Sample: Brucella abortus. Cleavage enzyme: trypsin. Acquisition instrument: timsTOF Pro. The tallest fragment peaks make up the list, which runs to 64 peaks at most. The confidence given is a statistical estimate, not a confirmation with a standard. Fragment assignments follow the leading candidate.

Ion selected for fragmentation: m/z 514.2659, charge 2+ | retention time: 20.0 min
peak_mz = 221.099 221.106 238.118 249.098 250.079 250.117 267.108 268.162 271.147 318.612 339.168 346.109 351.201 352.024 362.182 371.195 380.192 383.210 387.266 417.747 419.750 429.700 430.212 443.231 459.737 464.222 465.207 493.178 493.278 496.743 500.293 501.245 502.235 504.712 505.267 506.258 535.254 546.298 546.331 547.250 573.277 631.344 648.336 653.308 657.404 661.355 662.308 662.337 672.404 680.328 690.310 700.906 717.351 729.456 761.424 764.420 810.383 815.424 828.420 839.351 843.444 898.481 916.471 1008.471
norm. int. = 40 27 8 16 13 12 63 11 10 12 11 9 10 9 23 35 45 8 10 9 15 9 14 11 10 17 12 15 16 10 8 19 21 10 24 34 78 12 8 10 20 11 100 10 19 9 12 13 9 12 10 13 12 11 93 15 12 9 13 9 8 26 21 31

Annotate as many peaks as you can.
249.10 = b2-18; 267.11 = b2; 362.18 = b3-18; 380.19 = b3; 464.22 = y4; 493.28 = b4; 505.27 = precursor-18^2; 535.25 = y5; 546.30 = b5-18; 648.34 = y6; 761.42 = y7; 810.38 = b7; 898.48 = y8

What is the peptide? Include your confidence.
EHILADMAK - confident

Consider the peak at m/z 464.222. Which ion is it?
You are looking at y4 at m/z 464.222, which corresponds to the last 4 residues (DMAK), charge 1+.

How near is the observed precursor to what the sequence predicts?
The error is +0.4 ppm relative to the theoretical m/z of 514.2657.

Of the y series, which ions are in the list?
y4, y5, y6, y7 and y8.

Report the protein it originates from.
Shikimate dehydrogenase (NADP(+)) (aroE, Q57AI9), residues 277 to 285.